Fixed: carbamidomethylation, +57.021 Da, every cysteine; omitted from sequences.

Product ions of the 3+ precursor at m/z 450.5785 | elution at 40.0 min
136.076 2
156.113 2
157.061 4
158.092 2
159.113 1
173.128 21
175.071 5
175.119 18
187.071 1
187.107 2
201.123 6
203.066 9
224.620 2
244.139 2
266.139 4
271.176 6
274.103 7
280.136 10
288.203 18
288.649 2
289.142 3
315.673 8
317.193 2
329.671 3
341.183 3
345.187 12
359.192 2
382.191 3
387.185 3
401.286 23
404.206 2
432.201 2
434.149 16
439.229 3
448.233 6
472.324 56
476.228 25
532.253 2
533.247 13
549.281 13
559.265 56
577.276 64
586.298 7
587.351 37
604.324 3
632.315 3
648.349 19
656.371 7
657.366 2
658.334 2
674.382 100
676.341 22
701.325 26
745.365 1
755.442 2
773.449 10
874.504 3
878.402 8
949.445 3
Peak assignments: 175.119 (y1), 288.203 (y2), 401.286 (y3), 472.324 (y4), 587.351 (y5), 674.382 (y6), 773.449 (y7), 874.504 (y8), 244.139 (b2), 345.187 (b3), 476.228 (b4), 577.276 (b5), 289.142 (b5++), 676.341 (b6), 382.191 (b7++), 878.402 (b8), 949.445 (b9), 158.092 (y1-NH3), 271.176 (y2-NH3), 656.371 (y6-H2O), 755.442 (y7-H2O), 559.265 (b5-H2O), 280.136 (b5-H2O++), 658.334 (b6-H2O), 329.671 (b6-H2O++), 745.365 (b7-H2O), 317.193 (a3), 448.233 (a4), 549.281 (a5), 648.349 (a6), 159.113 (int(VS-CO)), 173.128 (int(TV-CO)), 175.071 (int(SD-CO)), 187.071 (int(DA)), 187.107 (int(VS)), 201.123 (int(TV)), 203.066 (int(SD)), 274.103 (int(SDA)), 387.185 (int(SDAI))
Leading candidate: RSTMTVSDAILR
Certainty: confident, 99%
Close rivals: n/a
Elemental formula: C55H100N18O19S
Calculated mass: 1348.7133 Da
Error: +0.3 ppm
Explained intensity: 85%
Source protein: Sorting nexin-11 (SNX11, Q9Y5W9)
Position in protein: 142-153

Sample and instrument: Species: Homo sapiens. Fragmentation technique: HCD.